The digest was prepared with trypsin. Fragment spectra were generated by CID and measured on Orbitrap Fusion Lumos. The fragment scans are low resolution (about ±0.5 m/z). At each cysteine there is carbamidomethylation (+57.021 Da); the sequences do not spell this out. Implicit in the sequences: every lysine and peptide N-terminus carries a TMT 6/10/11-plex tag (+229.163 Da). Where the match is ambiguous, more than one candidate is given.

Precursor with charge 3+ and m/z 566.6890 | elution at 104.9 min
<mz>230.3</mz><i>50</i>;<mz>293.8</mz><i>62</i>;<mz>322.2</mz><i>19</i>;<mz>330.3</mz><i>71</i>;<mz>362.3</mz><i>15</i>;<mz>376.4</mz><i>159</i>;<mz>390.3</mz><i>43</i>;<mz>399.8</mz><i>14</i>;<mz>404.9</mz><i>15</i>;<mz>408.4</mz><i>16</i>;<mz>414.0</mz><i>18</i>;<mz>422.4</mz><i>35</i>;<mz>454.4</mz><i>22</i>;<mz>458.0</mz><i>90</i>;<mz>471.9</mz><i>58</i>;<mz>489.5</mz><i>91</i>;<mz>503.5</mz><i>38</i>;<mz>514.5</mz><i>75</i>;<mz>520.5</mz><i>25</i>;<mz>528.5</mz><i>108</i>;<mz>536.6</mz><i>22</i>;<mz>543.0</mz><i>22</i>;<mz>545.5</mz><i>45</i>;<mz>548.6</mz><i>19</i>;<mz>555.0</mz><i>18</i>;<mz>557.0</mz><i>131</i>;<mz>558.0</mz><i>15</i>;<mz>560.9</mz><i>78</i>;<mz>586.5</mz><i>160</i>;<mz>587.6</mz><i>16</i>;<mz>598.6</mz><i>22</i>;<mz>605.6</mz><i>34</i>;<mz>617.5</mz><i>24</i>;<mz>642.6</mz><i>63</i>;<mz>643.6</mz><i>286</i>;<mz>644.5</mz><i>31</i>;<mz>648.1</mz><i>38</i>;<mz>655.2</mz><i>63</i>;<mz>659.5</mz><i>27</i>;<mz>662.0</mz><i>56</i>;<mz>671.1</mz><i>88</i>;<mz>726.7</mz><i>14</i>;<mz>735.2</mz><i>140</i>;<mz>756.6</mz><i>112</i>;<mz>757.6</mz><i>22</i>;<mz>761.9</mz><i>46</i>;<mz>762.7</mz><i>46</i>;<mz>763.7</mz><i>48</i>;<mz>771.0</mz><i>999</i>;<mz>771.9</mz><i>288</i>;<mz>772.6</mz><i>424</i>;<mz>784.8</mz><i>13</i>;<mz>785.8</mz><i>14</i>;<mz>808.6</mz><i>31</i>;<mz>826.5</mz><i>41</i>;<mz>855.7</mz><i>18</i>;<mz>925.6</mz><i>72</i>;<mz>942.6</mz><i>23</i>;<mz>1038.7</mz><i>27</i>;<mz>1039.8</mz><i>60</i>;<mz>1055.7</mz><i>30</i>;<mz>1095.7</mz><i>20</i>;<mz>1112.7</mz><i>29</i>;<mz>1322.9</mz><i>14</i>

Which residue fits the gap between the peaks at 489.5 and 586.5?
The difference is 97.0, which corresponds to proline (P), residue mass 97.1.

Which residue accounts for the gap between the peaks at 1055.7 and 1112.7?
The difference is 57.0, which corresponds to glycine (G), residue mass 57.0.

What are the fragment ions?
y1 +K 376.4 | y2 +L 489.5 | y3 +P 586.5 | y3 2+ 293.8 | y4 +G 643.6 | y6 +VL 855.7 | y8 +PS 1039.8 | y8 2+ 520.5 | y9 2+ +R 598.6 | y10 2+ +I 655.2 | b1 +C 390.3 | b2 +I 503.5 | b3 +R 659.5 | b3 2+ 330.3 | b5 2+ +PS 422.4 | b7 +VL 1055.7 | b7 2+ 528.5 | b8 +G 1112.7 | b8 2+ 557.0 | b9 2+ +P 605.6 | b10 +L 1322.9 | b10 2+ 662.0 | b5-NH3 826.5 | b7-NH3 1038.7 | b8-NH3 1095.7 | y5 or b4 756.6 | y3 isotope 587.6 | y4 isotope 644.5

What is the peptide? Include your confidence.
CIRPSVLGPLK
Match confidence: 0.99